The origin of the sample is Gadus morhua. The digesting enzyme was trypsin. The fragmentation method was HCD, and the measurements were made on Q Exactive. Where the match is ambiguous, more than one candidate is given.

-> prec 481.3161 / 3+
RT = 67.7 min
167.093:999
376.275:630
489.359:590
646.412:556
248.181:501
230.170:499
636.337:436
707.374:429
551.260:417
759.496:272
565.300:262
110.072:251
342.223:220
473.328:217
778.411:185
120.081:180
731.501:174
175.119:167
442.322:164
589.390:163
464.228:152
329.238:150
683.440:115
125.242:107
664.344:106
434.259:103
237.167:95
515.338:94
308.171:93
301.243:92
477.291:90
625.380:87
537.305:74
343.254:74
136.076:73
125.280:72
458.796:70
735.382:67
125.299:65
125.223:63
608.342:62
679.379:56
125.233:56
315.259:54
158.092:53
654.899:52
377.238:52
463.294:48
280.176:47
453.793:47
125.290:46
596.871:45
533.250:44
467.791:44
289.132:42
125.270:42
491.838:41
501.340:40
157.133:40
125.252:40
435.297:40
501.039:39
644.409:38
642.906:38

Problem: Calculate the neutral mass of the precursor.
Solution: 1440.926 Da, i.e. (m/z − 1.00728) × 3.

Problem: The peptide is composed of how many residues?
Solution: 8 amino acid residues.

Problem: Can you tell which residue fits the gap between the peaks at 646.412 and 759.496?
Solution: Between the peaks lies a gap of 113.084, matching leucine or isoleucine (L/I), for which the residue mass is 113.084.

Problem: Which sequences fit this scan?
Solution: {"[TMT6plex]-VLFGLH[Carbamidomethyl]LK[TMT6plex]": "90%"}

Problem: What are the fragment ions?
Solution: 376.275 [y1+] | 489.359 [y2+] | 646.412 [b4+] | 230.170 [tag ion] | 759.496 [b5+] | 110.072 [imm H] | 342.223 [y3++] | 120.081 [imm F] | 731.501 [a5+] | 442.322 [b2+] | 589.390 [b3+] | 329.238 [b1+] | 683.440 [y3+] | 301.243 [a1+] | 477.291 [b6++]

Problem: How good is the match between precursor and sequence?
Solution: Error +2.9 ppm vs. calculated m/z 481.3147.

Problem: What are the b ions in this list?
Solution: b1, b2, b3, b4, b5 and b6.